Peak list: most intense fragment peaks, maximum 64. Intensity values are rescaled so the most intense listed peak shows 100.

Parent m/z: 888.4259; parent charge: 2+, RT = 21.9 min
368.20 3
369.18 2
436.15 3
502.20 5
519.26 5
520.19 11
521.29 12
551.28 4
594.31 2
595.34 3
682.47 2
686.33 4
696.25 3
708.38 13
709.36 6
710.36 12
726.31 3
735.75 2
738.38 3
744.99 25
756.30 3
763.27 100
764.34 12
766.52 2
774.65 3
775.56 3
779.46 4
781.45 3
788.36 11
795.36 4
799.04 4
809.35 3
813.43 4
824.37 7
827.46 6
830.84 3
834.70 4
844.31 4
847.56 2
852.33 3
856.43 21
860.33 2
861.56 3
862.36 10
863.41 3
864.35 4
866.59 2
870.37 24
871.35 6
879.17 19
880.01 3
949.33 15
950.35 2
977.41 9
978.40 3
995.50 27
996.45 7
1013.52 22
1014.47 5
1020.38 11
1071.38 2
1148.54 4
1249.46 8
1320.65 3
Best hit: ISSPAATQASVPDDSSSR
Match confidence: very high
Not ruled out: -
Mods: none
Mass error: +2.2 ppm
Backbone bonds with an ion: 12 of 17
Observed mass: 1774.837 Da
Peptide ends: one end was not made by the enzyme
Stretches of unproven order: I1-S2, P12-D13, S15-R18
Identified fragments:
436.15 → y4
551.28 → y5
696.25 → y14++
738.38 → b8-H2O
744.99 → y15++
756.30 → b8
763.27 → y7
764.34 → y7 isotope
788.36 → y16++
809.35 → b9-H2O
827.46 → b9
844.31 → y8-H2O
862.36 → y8
863.41 → y8 isotope
879.17 → precursor-H2O++
949.33 → y9
950.35 → y9 isotope
995.50 → b11-H2O
1013.52 → b11
1014.47 → b11 isotope
1020.38 → y10
1148.54 → y11
1249.46 → y12
1320.65 → y13

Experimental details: Sample conditions: run type: standard; material: synthetic tryptic peptide pool. Fragment spectra were generated by CID and measured on Orbitrap Fusion ETD. Fragment masses are of low resolution, good to about 0.5 m/z. No biological sample was used; the peptides were synthesised.